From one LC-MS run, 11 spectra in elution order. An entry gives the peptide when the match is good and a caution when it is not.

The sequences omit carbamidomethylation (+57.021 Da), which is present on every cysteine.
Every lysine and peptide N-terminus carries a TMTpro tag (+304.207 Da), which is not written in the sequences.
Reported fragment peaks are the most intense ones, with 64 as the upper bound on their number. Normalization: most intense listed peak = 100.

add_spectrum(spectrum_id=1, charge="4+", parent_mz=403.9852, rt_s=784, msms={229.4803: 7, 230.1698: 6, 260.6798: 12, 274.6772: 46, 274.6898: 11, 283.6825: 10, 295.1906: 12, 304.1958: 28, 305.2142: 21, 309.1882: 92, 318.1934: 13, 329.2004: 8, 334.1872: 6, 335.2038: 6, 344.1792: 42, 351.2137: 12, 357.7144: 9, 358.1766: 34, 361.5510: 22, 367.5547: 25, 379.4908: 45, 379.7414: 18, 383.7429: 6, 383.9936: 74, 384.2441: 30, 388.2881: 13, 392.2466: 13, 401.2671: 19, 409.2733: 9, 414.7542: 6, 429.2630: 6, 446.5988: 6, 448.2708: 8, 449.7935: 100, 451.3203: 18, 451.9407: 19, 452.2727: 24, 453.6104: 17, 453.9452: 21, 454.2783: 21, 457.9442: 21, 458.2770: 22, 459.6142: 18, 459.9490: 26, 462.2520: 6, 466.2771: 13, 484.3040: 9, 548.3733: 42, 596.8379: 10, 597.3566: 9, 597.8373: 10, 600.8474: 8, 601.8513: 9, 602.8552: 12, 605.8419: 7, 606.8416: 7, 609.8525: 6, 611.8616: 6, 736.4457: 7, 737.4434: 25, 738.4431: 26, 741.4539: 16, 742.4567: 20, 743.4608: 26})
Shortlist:
1. SRS[+79.9663]PPRPK (0.99)
Source protein: Splicing factor Cactin (CACTIN, Q8WUQ7)
Matched peaks:
274.6772 → b2²⁺
274.6898 → y2²⁺
305.2142 → whole tag
309.1882 → b3-H3PO4²⁺
351.2137 → internal-PPR
357.7144 → b4-H3PO4²⁺
358.1766 → b3²⁺
379.4908 → precursor-H3PO4⁴⁺
379.7414 → precursor-H3PO4⁴⁺ 13C
392.2466 → b1
401.2671 → y4²⁺
449.7935 → y5²⁺
451.3203 → y1
484.3040 → y6-H3PO4²⁺
548.3733 → y2

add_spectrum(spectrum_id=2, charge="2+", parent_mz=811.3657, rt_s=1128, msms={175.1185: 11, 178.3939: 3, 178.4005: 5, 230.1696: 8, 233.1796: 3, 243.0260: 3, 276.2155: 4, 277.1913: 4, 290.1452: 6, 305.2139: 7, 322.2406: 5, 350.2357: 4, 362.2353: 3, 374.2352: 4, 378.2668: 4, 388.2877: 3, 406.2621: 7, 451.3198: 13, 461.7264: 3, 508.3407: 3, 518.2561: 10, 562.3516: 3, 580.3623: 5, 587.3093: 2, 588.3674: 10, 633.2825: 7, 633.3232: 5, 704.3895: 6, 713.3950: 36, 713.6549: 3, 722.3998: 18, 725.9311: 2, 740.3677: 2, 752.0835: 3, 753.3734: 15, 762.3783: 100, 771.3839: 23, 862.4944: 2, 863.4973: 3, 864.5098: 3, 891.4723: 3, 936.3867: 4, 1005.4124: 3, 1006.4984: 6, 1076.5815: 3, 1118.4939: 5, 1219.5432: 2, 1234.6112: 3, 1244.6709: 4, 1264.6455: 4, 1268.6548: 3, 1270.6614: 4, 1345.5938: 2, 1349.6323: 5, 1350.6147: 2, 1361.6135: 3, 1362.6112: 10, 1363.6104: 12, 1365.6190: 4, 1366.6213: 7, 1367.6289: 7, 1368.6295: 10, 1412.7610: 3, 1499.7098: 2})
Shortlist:
1. TLS[+79.9663]TSDDVEDR (0.98)
Source protein: Exocyst complex component 4 (EXOC4, Q96A65)
Matched peaks:
175.1185 → y1
290.1452 → y2
305.2139 → whole tag
378.2668 → a1
406.2621 → b1
518.2561 → y4
588.3674 → b3-H3PO4
633.2825 → y5
762.3783 → precursor-H3PO4²⁺
891.4723 → b6-H3PO4
936.3867 → y8
1005.4124 → y9-H3PO4
1006.4984 → b7-H3PO4
1118.4939 → y10-H3PO4
1234.6112 → b9-H3PO4
1349.6323 → b10-H3PO4

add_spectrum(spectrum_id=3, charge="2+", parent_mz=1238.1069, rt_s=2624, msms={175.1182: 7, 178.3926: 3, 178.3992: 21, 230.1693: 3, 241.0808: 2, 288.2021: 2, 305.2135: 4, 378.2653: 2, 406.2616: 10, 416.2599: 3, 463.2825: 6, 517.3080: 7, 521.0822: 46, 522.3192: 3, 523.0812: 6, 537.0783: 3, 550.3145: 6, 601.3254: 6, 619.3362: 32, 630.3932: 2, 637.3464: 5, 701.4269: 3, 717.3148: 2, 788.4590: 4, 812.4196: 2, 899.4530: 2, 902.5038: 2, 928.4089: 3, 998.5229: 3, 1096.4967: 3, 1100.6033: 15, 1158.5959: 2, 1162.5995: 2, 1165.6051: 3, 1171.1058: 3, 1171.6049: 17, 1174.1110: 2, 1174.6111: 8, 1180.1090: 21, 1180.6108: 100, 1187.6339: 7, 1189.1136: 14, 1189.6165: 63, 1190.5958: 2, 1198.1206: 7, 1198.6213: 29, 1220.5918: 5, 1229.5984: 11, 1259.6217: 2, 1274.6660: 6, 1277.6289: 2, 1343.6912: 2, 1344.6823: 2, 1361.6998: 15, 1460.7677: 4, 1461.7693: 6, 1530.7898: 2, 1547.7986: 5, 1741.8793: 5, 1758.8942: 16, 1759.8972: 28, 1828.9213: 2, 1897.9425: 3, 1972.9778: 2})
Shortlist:
1. TGSS[+79.9663]PNSVSSSPTNSAITQLR (0.99)
Source protein: Zinc finger E-box-binding homeobox 2 (ZEB2, O60315)
Matched peaks:
175.1182 → y1
288.2021 → y2
305.2135 → whole tag
378.2653 → a1
406.2616 → b1
416.2599 → y3
463.2825 → b2
517.3080 → y4
522.3192 → a3
550.3145 → b3
619.3362 → b4-H3PO4
630.3932 → y5
701.4269 → y6
717.3148 → b4
788.4590 → y7
902.5038 → y8
928.4089 → b6
1096.4967 → b8-H2O
1100.6033 → y10
1187.6339 → y11
1189.1136 → precursor-H3PO4²⁺
1190.5958 → b10-H3PO4
1229.5984 → precursor-NH3²⁺
1274.6660 → y12
1277.6289 → b11-H3PO4
1343.6912 → y13-H2O
1344.6823 → y13-NH3
1361.6998 → y13
1460.7677 → y14
1461.7693 → y14 13C
1547.7986 → y15
1741.8793 → y17-NH3
1758.8942 → y17
1759.8972 → y17 13C

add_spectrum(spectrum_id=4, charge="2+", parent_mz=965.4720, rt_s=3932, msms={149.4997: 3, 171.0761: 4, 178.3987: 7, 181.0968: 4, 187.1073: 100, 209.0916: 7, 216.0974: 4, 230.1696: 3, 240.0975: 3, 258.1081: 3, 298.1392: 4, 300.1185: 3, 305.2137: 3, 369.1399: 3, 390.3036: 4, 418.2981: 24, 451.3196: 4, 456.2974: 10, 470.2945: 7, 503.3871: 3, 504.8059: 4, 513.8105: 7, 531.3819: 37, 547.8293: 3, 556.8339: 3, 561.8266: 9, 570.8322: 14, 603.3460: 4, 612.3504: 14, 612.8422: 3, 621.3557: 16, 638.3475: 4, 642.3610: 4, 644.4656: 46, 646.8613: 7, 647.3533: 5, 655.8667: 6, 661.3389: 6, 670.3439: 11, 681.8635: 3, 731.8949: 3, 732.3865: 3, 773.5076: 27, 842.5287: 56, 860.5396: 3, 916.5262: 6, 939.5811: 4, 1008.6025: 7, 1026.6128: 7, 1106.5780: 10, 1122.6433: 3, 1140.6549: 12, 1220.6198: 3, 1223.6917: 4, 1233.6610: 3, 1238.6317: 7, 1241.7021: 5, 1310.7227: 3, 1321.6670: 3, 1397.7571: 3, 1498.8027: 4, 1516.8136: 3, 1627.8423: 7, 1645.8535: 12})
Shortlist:
1. LIIES[+79.9663]PSNTSSTEPA (0.99)
Source protein: Coilin (COIL, P38432)
Matched peaks:
187.1073 → y2
216.0974 → internal-NT
298.1392 → y3-H2O
305.2137 → whole tag
390.3036 → a1
418.2981 → b1
503.3871 → a2
531.3819 → b2
644.4656 → b3
773.5076 → b4
842.5287 → b5-H3PO4
939.5811 → b6-H3PO4
1026.6128 → b7-H3PO4
1106.5780 → b7-H2O
1140.6549 → b8-H3PO4
1220.6198 → b8-H2O
1238.6317 → b8
1241.7021 → b9-H3PO4
1321.6670 → b9-H2O
1516.8136 → b12-H3PO4
1645.8535 → b13-H3PO4

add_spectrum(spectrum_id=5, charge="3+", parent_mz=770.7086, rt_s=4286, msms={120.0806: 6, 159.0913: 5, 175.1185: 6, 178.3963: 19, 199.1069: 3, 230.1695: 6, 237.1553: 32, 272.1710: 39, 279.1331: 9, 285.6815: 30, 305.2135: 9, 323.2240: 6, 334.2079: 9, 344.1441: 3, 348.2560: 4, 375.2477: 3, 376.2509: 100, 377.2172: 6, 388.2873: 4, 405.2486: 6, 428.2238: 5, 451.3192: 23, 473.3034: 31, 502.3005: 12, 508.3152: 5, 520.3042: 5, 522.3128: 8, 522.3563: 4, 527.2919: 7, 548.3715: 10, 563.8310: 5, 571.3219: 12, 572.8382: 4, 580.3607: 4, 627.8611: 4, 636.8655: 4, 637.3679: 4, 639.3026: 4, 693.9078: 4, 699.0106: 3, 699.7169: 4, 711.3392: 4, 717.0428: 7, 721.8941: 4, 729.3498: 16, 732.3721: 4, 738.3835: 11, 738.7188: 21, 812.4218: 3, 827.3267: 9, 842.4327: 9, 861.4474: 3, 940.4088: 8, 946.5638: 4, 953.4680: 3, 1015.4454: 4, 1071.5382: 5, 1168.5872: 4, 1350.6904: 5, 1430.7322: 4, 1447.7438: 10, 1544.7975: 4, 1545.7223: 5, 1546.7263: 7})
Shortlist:
1. APPPPIS[+79.9663]PTQLSDVSS[+79.9663]PR (0.90)
2. APPPPIS[+79.9663]PTQLSDVS[+79.9663]SPR (0.05)
Source protein: Ankycorbin (RAI14, Q9P0K7)
Matched peaks (top candidate):
175.1185 → y1
199.1069 → internal-PT
272.1710 → y2
305.2135 → whole tag
348.2560 → a1
376.2509 → b1
405.2486 → internal-PPPI
428.2238 → y4-H3PO4
473.3034 → b2
502.3005 → internal-PPPPI
527.2919 → y5-H3PO4
729.3498 → y7-H3PO4
827.3267 → y7
842.4327 → y8-H3PO4
940.4088 → y8
946.5638 → b7-H3PO4
1071.5382 → y10-H3PO4
1168.5872 → y11-H3PO4
1545.7223 → y14-H3PO4
1546.7263 → y14-H3PO4 13C

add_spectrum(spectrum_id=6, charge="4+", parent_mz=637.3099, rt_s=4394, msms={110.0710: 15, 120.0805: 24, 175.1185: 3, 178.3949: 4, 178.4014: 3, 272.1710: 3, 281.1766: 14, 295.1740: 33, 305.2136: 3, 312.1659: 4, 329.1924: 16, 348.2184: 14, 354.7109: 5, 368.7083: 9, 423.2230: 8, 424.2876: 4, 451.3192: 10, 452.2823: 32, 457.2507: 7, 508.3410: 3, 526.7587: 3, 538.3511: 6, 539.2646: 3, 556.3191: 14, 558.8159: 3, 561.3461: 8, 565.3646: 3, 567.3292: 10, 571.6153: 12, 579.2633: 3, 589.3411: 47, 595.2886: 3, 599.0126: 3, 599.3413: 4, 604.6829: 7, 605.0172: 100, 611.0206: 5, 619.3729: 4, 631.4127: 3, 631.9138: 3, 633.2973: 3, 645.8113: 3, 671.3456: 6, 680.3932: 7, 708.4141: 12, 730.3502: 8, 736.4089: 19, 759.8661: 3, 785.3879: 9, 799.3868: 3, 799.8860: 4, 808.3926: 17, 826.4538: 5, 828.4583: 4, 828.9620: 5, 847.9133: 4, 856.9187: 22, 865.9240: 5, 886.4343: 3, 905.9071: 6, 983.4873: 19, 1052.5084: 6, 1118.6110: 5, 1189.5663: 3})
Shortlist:
1. FHFPPLDTHS[+79.9663]PTNDVQPGR (0.99)
Source protein: ETS translocation variant 3 (ETV3, P41162)
Matched peaks:
110.0710 → imm H
120.0805 → imm F
175.1185 → y1
295.1740 → b2²⁺
305.2136 → whole tag
312.1659 → y3-NH3
329.1924 → y3
368.7083 → b3²⁺
423.2230 → internal-PPLD
424.2876 → a1
452.2823 → b1
457.2507 → y4
526.7587 → y10-H3PO4²⁺
556.3191 → y5
561.3461 → a2
589.3411 → b2
595.2886 → y11-H3PO4²⁺
645.8113 → y12-H3PO4²⁺
671.3456 → y6
708.4141 → a3
736.4089 → b3
759.8661 → y14-H3PO4²⁺
785.3879 → y7
808.3926 → y15-H3PO4²⁺
856.9187 → y16-H3PO4²⁺
886.4343 → y8
905.9071 → y16²⁺
983.4873 → y9
1052.5084 → y10-H3PO4
1189.5663 → y11-H3PO4

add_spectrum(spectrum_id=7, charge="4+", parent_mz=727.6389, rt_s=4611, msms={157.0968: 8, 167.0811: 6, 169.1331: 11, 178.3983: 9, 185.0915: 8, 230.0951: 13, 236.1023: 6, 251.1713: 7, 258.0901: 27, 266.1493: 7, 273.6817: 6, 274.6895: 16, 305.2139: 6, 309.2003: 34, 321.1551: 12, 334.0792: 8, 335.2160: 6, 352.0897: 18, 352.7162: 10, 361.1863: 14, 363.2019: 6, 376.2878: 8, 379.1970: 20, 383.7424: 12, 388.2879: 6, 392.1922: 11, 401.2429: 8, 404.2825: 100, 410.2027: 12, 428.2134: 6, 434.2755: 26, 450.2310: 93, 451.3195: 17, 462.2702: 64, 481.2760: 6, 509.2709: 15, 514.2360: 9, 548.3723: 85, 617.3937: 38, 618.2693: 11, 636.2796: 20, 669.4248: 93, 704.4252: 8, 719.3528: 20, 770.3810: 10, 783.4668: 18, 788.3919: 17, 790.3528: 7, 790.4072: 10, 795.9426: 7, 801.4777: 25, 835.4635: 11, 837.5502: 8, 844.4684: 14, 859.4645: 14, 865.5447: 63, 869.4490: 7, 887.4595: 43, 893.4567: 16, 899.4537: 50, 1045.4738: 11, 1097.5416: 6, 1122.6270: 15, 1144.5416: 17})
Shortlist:
1. VPPAPVPCPPPSPGPSAVPSS[+79.9663]PK (0.90)
Source protein: BAG family molecular chaperone regulator 3 (BAG3, O95817)
Matched peaks:
157.0968 → internal-PS-CO
167.0811 → internal-PS-H2O
185.0915 → internal-PS
230.0951 → internal-PC-CO
258.0901 → internal-PC
266.1493 → internal-PPA
274.6895 → y2²⁺
305.2139 → whole tag
309.2003 → y3-H3PO4²⁺
334.0792 → internal-PSS[+79.9663]-H2O
352.0897 → internal-PSS[+79.9663]
352.7162 → y4-H3PO4²⁺
363.2019 → internal-PPAP
376.2878 → a1
379.1970 → internal-PPPS
401.2429 → y5-H3PO4²⁺
404.2825 → b1
410.2027 → internal-PGPSA
450.2310 → y5²⁺
451.3195 → y1
462.2702 → internal-PPAPV
509.2709 → internal-PGPSAV
548.3723 → y2
617.3937 → y3-H3PO4
636.2796 → internal-PCPPPS
669.4248 → b4
704.4252 → y4-H3PO4
795.9426 → y14-H3PO4²⁺
801.4777 → y5-H3PO4
837.5502 → a6
844.4684 → y15-H3PO4²⁺
865.5447 → b6
893.4567 → y15²⁺
899.4537 → y5
1122.6270 → b8

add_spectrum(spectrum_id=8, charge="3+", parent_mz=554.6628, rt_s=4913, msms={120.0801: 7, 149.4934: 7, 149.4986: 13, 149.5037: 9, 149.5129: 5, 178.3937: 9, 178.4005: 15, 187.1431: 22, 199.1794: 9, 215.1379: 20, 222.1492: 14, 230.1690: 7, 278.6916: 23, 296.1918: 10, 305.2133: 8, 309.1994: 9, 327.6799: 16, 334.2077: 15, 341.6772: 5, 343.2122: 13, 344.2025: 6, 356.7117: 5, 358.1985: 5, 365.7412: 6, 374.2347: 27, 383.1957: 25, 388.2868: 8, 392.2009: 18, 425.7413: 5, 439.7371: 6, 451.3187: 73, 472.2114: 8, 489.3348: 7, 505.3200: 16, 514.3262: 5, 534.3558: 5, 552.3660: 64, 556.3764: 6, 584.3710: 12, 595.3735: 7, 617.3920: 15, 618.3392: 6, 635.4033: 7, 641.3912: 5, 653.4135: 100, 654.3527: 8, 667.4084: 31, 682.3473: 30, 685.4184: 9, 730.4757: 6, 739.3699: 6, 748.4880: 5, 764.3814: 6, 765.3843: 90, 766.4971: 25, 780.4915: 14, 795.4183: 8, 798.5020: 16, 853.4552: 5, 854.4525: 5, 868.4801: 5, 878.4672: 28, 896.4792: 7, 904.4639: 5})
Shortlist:
1. S[+79.9663]PITIITTK (0.99)
Source protein: Host cell factor 1 (HCFC1, P51610)
Matched peaks:
187.1431 → internal-IT-CO
215.1379 → internal-IT
305.2133 → whole tag
451.3187 → y1
472.2114 → b1
534.3558 → y2-H2O
552.3660 → y2
584.3710 → b3-H3PO4
635.4033 → y3-H2O
653.4135 → y3
654.3527 → a3
682.3473 → b3
685.4184 → b4-H3PO4
748.4880 → y4-H2O
765.3843 → b4-H2O
766.4971 → y4
798.5020 → b5-H3PO4
868.4801 → a5
878.4672 → b5-H2O
896.4792 → b5

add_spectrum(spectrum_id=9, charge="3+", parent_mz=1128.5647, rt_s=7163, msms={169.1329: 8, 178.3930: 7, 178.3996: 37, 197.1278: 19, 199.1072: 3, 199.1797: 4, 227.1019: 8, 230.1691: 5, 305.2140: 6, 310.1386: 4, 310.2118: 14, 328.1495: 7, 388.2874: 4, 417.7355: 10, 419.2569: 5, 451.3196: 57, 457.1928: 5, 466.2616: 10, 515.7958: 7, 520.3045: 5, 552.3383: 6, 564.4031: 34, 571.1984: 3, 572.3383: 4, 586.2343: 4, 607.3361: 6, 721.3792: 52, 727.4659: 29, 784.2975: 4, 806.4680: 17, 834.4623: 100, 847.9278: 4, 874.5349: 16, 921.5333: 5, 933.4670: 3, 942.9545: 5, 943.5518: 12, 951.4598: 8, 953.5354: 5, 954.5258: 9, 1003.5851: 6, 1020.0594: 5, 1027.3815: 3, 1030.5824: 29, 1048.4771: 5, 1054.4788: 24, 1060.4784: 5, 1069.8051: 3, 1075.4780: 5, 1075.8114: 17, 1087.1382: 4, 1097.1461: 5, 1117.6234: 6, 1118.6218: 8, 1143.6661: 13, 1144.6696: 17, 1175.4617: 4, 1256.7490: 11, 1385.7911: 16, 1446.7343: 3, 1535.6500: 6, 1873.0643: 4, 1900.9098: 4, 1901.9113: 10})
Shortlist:
1. NTSNIPVILEPETEES[+79.9663]ENEFYIK (0.75)
2. NTSNIPVILEPET[+79.9663]EESENEFYIK (0.20)
Source protein: Mis18-binding protein 1 (MIS18BP1, Q6P0N0)
Matched peaks (top candidate):
169.1329 → internal-PV-CO
197.1278 → internal-PV
199.1072 → internal-EP-CO
227.1019 → internal-EP
305.2140 → whole tag
310.1386 → internal-PET-H2O
310.2118 → internal-IPV
328.1495 → internal-PET
419.2569 → b1
451.3196 → y1
457.1928 → internal-EPET
520.3045 → b2
552.3383 → internal-PVILE
564.4031 → y2
586.2343 → internal-PETEE
607.3361 → b3
721.3792 → b4
727.4659 → y3
806.4680 → a5
834.4623 → b5
874.5349 → y4
1003.5851 → y5
1030.5824 → b7
1117.6234 → y6
1118.6218 → y6 13C
1143.6661 → b8
1144.6696 → b8 13C
1256.7490 → b9
1385.7911 → b10
1900.9098 → y13-H3PO4
1901.9113 → y13-H3PO4 13C

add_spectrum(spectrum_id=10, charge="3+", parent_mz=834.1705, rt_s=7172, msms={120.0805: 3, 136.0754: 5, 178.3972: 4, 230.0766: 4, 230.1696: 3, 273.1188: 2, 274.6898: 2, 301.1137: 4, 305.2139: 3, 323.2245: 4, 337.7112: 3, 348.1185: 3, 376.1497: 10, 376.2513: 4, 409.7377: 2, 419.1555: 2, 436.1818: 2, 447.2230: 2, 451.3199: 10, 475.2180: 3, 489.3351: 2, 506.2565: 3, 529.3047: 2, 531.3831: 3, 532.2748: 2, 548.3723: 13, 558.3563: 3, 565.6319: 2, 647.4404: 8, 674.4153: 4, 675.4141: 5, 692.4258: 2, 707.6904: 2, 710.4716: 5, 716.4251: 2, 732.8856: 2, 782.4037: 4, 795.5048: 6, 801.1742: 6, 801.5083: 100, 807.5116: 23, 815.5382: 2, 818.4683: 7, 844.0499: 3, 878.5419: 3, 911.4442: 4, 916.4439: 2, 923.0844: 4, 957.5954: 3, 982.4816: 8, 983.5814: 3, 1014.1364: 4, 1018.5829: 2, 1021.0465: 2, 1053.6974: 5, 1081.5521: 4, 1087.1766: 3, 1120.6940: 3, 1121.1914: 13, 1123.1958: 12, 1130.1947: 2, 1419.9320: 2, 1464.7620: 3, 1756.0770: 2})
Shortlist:
1. ALS[+79.9663]SAGPIPIRPPIVPVK (0.55)
2. ALS[+79.9663]SAGPIPIRPPIVVPK (0.40)
Matched peaks (top candidate):
305.2139 → whole tag
376.2513 → b1
451.3199 → y1
489.3351 → b2
558.3563 → b3-H3PO4
647.4404 → y3
675.4141 → b11-H3PO4²⁺
710.4716 → y10²⁺
716.4251 → b5-H3PO4
801.5083 → precursor-H3PO4³⁺
815.5382 → y12²⁺
844.0499 → y13²⁺
878.5419 → b15-H3PO4²⁺
923.0844 → y15²⁺
957.5954 → y16-H3PO4²⁺
983.5814 → b8-H3PO4
1014.1364 → y17-H3PO4²⁺
1053.6974 → y7
1081.5521 → b8
1419.9320 → y10
1756.0770 → b15-H3PO4

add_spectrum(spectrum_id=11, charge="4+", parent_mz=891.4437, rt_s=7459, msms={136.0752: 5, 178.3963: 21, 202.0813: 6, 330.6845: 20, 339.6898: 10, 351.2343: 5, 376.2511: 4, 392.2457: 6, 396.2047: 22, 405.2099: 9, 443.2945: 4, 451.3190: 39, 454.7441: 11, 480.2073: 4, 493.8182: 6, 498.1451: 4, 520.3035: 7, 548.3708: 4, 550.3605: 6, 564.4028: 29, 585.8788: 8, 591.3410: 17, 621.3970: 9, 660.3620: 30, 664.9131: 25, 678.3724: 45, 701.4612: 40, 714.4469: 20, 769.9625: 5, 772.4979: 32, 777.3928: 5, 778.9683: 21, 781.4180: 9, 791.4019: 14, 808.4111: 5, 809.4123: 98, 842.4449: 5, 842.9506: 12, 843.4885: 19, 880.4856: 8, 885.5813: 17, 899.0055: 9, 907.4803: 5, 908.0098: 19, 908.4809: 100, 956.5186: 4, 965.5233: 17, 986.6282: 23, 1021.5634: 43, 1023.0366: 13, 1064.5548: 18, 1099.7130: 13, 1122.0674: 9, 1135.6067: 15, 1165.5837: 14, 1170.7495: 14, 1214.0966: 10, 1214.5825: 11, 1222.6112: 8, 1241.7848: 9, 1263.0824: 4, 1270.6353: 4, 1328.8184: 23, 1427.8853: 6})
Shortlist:
1. SQASMVINSDT[+79.9663]DDEEEVSAALTLAHLK (0.90)
2. SQASMVINS[+79.9663]DTDDEEEVSAALTLAHLK (0.10)
Source protein: Mediator of DNA damage checkpoint protein 1 (MDC1, Q14676)
Matched peaks (top candidate):
202.0813 → internal-NS
351.2343 → y3²⁺
392.2457 → b1
443.2945 → y5²⁺
451.3190 → y1
493.8182 → y6²⁺
520.3035 → b2
550.3605 → y7²⁺
564.4028 → y2
585.8788 → y8²⁺
591.3410 → b3
621.3970 → y9²⁺
660.3620 → b4-H2O
664.9131 → y10²⁺
678.3724 → b4
701.4612 → y3
714.4469 → y11²⁺
769.9625 → y12-H2O²⁺
772.4979 → y4
778.9683 → y12²⁺
781.4180 → a5
791.4019 → b5-H2O
809.4123 → b5
843.4885 → y13²⁺
880.4856 → a6
885.5813 → y5
899.0055 → y14-H2O²⁺
908.0098 → y14²⁺
908.4809 → b6
956.5186 → y15-H2O²⁺
965.5233 → y15²⁺
986.6282 → y6
1021.5634 → b7
1023.0366 → y16²⁺
1064.5548 → y17-H3PO4²⁺
1099.7130 → y7
1122.0674 → y18-H3PO4²⁺
1135.6067 → b8
1165.5837 → y19-H3PO4²⁺
1170.7495 → y8
1214.5825 → y19²⁺
1222.6112 → y20-H3PO4²⁺
1241.7848 → y9
1263.0824 → y20-NH3²⁺
1328.8184 → y10
1427.8853 → y11

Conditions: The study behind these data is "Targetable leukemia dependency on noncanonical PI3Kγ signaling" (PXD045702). The biological source of the sample is Homo sapiens. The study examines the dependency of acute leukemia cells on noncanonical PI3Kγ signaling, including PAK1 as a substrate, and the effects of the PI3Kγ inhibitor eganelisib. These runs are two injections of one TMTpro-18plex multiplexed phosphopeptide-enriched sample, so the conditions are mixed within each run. Experimental condition: extract: phosphopeptide enrichment (Fe-NTA). Cleavage enzyme: trypsin. Tandem mass spectra were obtained on Orbitrap Fusion Lumos by means of HCD fragmentation.